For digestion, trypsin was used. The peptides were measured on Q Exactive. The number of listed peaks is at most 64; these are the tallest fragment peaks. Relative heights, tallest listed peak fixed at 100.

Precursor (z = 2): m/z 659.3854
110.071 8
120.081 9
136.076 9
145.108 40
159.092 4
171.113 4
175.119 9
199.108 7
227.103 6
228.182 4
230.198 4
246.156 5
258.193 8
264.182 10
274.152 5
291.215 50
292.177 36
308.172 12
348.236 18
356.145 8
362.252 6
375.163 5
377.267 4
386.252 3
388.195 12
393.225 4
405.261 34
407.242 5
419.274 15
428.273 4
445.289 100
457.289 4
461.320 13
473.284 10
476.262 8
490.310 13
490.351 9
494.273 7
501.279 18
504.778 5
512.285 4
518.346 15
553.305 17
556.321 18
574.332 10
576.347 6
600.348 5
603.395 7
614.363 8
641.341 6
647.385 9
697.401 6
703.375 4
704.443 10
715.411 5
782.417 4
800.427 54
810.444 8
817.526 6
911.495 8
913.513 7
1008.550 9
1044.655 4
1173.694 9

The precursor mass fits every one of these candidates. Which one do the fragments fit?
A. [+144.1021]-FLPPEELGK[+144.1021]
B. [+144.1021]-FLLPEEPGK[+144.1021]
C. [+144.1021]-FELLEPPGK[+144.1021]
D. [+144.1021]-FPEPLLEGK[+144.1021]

B

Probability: 0.99
Ions assigned: 291.215 is y1, 348.236 is y2, 445.289 is y3, 574.332 is y4, 703.375 is y5, 800.427 is y6, 913.513 is y7, 292.177 is b1, 405.261 is b2, 518.346 is b3, 556.321 is y4-H2O, 782.417 is y6-H2O, 264.182 is a1, 377.267 is a2, 490.351 is a3, 199.108 is PE-CO internal, 227.103 is PE internal, 356.145 is PEE internal, 120.081 is immonium F, 145.108 is intact tag